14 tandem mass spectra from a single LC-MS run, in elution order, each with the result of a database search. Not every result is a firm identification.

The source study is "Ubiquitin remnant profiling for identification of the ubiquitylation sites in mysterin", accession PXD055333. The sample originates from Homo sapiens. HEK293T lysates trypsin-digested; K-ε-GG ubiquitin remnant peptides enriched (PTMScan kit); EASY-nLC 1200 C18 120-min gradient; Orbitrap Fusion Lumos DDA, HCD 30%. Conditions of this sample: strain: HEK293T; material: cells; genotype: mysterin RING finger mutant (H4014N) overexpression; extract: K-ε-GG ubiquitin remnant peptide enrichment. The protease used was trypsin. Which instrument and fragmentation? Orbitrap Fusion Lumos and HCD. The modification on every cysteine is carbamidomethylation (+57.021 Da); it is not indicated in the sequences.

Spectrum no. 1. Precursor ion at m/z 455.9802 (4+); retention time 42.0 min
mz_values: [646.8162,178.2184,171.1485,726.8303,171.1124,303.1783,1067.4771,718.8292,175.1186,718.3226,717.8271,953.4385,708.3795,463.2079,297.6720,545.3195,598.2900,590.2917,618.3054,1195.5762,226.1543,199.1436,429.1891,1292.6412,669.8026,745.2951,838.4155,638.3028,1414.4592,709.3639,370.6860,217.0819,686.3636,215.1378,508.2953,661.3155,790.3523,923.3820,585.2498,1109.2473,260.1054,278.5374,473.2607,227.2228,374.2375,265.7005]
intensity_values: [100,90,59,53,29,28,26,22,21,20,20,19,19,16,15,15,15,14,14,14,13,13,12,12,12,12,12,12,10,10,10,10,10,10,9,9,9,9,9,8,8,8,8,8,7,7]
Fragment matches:
175.1186	y1
303.1783	y2
545.3195	y3
708.3795	y4
1067.4771	y7
1195.5762	y8
598.2900	y8++
1292.6412	y9
646.8162	y9++
726.8303	y10++
171.1124	b2
638.3028	y9-NH3++
717.8271	y10-H2O++
718.3226	y10-NH3++
171.1485	int(VV-CO)
199.1436	int(VV)
226.1543	int(PK)
260.1054	int(VC)
585.2498	int(PKDED)
718.8292	y10-NH3++ isotope
Sequences that fit:
  AVVVCPKDEDYK[+114.0429]QR - 55%
  AVVVCPK[+114.0429]DEDYKQR - 40%
Localization is not certain.
Taxon: Homo sapiens; Precursor neutral mass: 1819.892 Da

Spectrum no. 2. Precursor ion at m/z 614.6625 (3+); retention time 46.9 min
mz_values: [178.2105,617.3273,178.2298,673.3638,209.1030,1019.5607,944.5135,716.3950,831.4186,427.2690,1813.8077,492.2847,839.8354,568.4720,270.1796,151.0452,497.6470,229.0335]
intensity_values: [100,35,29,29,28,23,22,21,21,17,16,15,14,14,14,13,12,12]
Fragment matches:
617.3273	y6
716.3950	y7
831.4186	y8
944.5135	y9
427.2690	b5
Sequences that fit:
  KGAAVDGGK[+114.0429]LDVGNAEVK - 85%
  anything else - 15%
Error: +0.7 ppm; Bond coverage: 5 of 17; Taxon: Homo sapiens; Precursor neutral mass: 1840.966 Da

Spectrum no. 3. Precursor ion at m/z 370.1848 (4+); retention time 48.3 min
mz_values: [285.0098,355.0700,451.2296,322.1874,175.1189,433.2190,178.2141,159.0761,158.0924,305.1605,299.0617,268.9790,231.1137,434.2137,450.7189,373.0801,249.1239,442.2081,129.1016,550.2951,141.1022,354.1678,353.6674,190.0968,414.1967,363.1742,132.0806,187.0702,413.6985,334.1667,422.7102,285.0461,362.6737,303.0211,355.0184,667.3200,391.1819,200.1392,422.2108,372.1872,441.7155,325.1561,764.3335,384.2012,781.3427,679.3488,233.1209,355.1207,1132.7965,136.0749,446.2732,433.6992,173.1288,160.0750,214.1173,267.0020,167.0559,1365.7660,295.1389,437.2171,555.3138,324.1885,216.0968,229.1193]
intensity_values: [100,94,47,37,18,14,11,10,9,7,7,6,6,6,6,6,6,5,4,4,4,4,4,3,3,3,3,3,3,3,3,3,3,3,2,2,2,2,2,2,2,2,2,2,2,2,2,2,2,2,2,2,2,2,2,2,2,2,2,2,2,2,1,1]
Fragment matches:
175.1189	y1
322.1874	y2
451.2296	y3
550.2951	y4
187.0702	b2
667.3200	b5
334.1667	b5++
391.1819	b6++
158.0924	y1-NH3
305.1605	y2-NH3
433.2190	y3-H2O
679.3488	y5-H2O
325.1561	b5-H2O++
764.3335	b6-NH3
159.0761	a2
Sequences that fit:
  DAK[+114.0429]HTNFVEFR - 99%
Error: -0.6 ppm; Bond coverage: 7 of 10; Taxon: Homo sapiens; Precursor neutral mass: 1476.710 Da

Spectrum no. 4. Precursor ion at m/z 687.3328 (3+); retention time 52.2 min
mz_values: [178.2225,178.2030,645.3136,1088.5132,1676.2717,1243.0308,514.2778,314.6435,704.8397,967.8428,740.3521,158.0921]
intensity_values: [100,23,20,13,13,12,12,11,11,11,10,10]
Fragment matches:
514.2778	y4
645.3136	y5
1088.5132	y9
314.6435	y5-NH3++
158.0921	a2
Sequences that fit:
  NASNTEK[+114.0429]LTDQVMQNPR - 60%
  anything else - 40%
Precursor neutral mass: 2058.977 Da

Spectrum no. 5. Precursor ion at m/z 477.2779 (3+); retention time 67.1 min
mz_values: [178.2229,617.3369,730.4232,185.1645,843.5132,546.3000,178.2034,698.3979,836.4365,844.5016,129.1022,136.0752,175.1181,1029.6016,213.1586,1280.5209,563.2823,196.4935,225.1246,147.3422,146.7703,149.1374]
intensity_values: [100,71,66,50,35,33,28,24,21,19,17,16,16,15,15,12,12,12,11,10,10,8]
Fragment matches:
175.1181	y1
546.3000	y3
617.3369	y4
730.4232	y5
843.5132	y6
1029.6016	y8
213.1586	b2
185.1645	a2
Sequences that fit:
  LVGMSVLLAK[+114.0429]ER - 99%
Error: -0.3 ppm; Bond coverage: 7 of 11; Taxon: Homo sapiens; Precursor neutral mass: 1428.812 Da

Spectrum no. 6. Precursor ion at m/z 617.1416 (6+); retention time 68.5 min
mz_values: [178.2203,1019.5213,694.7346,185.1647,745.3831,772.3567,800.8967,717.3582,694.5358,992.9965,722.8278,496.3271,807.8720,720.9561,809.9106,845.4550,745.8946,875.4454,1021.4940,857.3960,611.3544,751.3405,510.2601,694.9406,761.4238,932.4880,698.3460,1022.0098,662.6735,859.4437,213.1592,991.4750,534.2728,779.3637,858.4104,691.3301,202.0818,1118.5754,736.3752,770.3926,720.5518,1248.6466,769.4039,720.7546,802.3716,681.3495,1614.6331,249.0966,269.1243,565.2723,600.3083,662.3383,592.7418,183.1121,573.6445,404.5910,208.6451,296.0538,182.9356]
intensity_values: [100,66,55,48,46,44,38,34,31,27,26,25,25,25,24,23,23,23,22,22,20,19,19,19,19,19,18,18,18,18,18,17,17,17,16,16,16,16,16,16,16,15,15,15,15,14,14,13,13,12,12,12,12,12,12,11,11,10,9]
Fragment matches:
496.3271	y4
611.3544	y5
845.4550	y7
932.4880	y8
1019.5213	y9
510.2601	y9++
1118.5754	y10
745.3831	y12++
992.9965	y17++
662.3383	y17+++
681.3495	y18+++
213.1592	b2
769.4039	b6
772.3567	b13++
857.3960	b15++
991.4750	b18++
736.3752	y12-H2O++
800.8967	y13-NH3++
185.1647	a2
269.1243	int(PGN)
662.6735	y17+++ isotope
Sequences that fit:
  VLQHYQESDKGEELGPGNVQK[+114.0429]EVSSSFDHVIK - 90%
Error: +1.1 ppm; Bond coverage: 13 of 31; Taxon: Homo sapiens; Precursor neutral mass: 3696.806 Da

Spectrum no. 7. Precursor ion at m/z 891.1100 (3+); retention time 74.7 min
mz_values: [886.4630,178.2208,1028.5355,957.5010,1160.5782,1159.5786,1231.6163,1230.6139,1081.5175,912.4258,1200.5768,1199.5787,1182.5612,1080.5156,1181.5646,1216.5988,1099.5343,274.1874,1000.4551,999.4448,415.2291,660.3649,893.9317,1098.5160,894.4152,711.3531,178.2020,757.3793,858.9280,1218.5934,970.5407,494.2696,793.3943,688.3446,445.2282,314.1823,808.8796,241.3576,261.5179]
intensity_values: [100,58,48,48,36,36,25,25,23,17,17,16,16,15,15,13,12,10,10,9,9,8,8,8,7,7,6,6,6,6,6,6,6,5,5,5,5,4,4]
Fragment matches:
274.1874	y2
660.3649	y6
886.4630	y8
957.5010	y9
1028.5355	y10
1159.5786	y11
1230.6139	y12
494.2696	b5
912.4258	b9
1098.5160	b11
1199.5787	b12
894.4152	b9-H2O
1080.5156	b11-H2O
1181.5646	b12-H2O
314.1823	int(K[+114.0429]A)
415.2291	int(TK[+114.0429]A)
1160.5782	y11 isotope
1182.5612	b12-H2O isotope
1200.5768	b12 isotope
1231.6163	y12 isotope
Sequences that fit:
  GLSVHTDMASVTK[+114.0429]AMAAPESGLEVR - 99%
Error: -0.9 ppm; Bond coverage: 11 of 24; Taxon: Homo sapiens; Precursor neutral mass: 2670.308 Da

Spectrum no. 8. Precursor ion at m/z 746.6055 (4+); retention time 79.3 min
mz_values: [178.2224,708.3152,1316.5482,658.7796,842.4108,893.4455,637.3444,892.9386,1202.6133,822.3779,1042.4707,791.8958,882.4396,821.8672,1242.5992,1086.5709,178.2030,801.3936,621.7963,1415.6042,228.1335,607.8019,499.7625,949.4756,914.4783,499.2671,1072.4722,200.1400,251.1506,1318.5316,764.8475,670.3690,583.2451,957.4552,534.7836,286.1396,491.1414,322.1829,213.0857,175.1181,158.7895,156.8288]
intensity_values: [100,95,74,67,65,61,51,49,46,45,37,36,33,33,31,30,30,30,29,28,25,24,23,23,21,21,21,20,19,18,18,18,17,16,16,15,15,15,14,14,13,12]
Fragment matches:
175.1181	y1
637.3444	y5
882.4396	y8
1042.4707	y9
1316.5482	y12
658.7796	y12++
1415.6042	y13
708.3152	y13++
764.8475	y14++
821.8672	y15++
251.1506	b2
957.4552	b7
1072.4722	b8
1242.5992	b10
621.7963	b10++
200.1400	int(NI-CO)
213.0857	int(PD)
228.1335	int(NI)
286.1396	int(DGL)
Sequences that fit:
  HLK[+114.0429]DFAMDGLVNIVGGCCGSTPDHIR - 90%
Error: +1.0 ppm; Bond coverage: 12 of 25; Taxon: Homo sapiens; Precursor neutral mass: 2982.393 Da

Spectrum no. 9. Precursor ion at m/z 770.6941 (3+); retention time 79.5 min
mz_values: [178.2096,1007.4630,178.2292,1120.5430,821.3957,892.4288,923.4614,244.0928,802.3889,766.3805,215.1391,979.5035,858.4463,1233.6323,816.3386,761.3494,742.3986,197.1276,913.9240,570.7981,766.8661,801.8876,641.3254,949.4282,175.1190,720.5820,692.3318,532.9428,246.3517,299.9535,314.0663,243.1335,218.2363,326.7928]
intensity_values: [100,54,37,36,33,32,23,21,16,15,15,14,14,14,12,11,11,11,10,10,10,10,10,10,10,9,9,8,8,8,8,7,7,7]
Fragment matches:
175.1190	y1
821.3957	y6
892.4288	y7
1007.4630	y8
1120.5430	y9
1233.6323	y10
243.1335	b2
816.3386	b8-H2O
215.1391	a2
244.0928	int(GGE)
Sequences that fit:
  ELGGESNFGDALLDAGESMK[+114.0429]R - 90%
Error: +0.5 ppm; Bond coverage: 7 of 20; Taxon: Homo sapiens; Precursor neutral mass: 2309.060 Da

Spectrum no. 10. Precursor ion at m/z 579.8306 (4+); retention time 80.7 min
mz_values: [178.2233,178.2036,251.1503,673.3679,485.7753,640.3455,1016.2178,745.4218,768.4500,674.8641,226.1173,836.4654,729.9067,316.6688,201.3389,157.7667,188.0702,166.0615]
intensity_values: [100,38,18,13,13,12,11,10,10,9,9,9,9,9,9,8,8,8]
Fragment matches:
640.3455	y6
768.4500	y7
673.3679	y12++
729.9067	y13++
251.1503	b2
316.6688	b5++
745.4218	b6
Sequences that fit:
  IHPFHILIALETYKTGHGLR - 90%
Error: +1.3 ppm; Bond coverage: 7 of 19; Taxon: Homo sapiens; Precursor neutral mass: 2315.293 Da

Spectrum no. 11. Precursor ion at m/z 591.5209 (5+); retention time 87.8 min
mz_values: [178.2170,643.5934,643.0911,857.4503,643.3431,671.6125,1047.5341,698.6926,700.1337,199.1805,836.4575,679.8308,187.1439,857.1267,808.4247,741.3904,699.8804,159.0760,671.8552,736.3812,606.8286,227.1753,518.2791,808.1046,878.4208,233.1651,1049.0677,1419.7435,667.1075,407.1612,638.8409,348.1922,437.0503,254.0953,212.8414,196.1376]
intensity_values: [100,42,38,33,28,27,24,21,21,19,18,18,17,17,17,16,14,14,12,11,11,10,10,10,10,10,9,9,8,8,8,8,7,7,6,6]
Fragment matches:
518.2791	y4
679.8308	y11++
736.3812	y12++
878.4208	y14++
1047.5341	y17++
698.6926	y17+++
741.3904	y18+++
808.1046	y20+++
857.1267	y21+++
159.0760	b2
348.1922	int(IFS)
Sequences that fit:
  SAIIFSIKPLQFHIFAEDQLHHSFK - 90%
Error: +1.0 ppm; Bond coverage: 9 of 24; Taxon: Homo sapiens; Precursor neutral mass: 2952.568 Da

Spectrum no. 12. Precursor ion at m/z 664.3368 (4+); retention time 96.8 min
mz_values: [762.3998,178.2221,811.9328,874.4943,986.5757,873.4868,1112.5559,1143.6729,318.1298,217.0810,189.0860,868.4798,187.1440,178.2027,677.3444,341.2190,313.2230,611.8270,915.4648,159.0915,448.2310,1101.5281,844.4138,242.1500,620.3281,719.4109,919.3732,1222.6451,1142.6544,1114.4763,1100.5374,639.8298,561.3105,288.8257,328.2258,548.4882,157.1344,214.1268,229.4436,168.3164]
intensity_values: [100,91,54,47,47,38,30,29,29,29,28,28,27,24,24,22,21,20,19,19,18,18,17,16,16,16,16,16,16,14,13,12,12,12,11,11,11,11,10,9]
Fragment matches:
620.3281	y5
1222.6451	y9
611.8270	y9++
677.3444	y10++
762.3998	y12++
811.9328	y13++
868.4798	y14++
1112.5559	y18++
217.0810	b2
318.1298	b3
189.0860	a2
Sequences that fit:
  SETITEEELVGLMNK[+114.0429]FVEDTKK - 65%
  SETITEEELVGLMNKFVEDTKK[+114.0429] - 15%
  SETITEEELVGLMNKFVEDTK[+114.0429]K - 5%
Localization is not certain.
Taxon: Homo sapiens; Precursor neutral mass: 2653.318 Da
Probably co-isolated: ALGVLAQLIWSR, charge 2, m/z 663.90; its peaks: b3 242.1500, b4 341.2190, y3 448.2310, y4 561.3105, y8 986.5757

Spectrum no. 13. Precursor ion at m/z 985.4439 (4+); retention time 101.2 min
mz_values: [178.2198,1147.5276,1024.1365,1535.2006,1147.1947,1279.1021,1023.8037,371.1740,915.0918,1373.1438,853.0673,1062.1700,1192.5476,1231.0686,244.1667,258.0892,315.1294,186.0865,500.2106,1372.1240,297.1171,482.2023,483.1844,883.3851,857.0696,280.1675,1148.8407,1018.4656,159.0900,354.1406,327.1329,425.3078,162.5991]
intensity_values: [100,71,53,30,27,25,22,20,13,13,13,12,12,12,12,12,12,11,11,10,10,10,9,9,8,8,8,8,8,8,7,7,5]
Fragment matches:
244.1667	y2
1192.5476	y11
1279.1021	y22++
853.0673	y22+++
1372.1240	y23++
915.0918	y23+++
1535.2006	y27++
1023.8037	y27+++
1147.1947	y30+++
186.0865	b3
315.1294	b4
500.2106	b6
883.3851	b24+++
297.1171	b4-H2O
354.1406	b5-H2O
482.2023	b6-H2O
483.1844	b6-NH3
258.0892	int(PC)
327.1329	int(PGGD)
371.1740	int(PCL)
159.0900	imm W
1024.1365	y27+++ isotope
1147.5276	y30+++ isotope
Sequences that fit:
  GGAEGQPCLPGGDWPACAQK[+114.0429]IMDHVEESLCSAATPK - 90%
Error: -0.7 ppm; Bond coverage: 9 of 35; Taxon: Homo sapiens; Precursor neutral mass: 3937.746 Da

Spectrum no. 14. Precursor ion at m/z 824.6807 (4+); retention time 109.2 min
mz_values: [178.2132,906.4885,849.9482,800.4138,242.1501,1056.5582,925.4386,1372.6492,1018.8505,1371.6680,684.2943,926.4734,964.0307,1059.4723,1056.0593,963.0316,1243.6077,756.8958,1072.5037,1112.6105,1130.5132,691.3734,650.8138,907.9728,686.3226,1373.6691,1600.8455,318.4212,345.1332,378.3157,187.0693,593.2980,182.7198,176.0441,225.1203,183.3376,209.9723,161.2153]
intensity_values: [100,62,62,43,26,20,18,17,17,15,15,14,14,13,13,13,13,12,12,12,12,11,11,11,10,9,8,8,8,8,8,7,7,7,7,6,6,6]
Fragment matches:
691.3734	y11++
756.8958	y12++
800.4138	y13++
849.9482	y14++
906.4885	y15++
963.0316	y16++
1056.0593	y18++
1112.6105	y19++
1018.8505	y27+++
242.1501	b2
925.4386	b9
1072.5037	b10
1371.6680	b13
225.1203	b2-NH3
593.2980	b6-H2O
1056.5582	y18++ isotope
Sequences that fit:
  IQPGSQQADFLDALIVSMDVIQHETIGKK[+114.0429] - 65%
  IQPGSQQADFLDALIVSMDVIQHETIGK[+114.0429]K - 25%
Localization is not certain.
Taxon: Homo sapiens; Precursor neutral mass: 3294.694 Da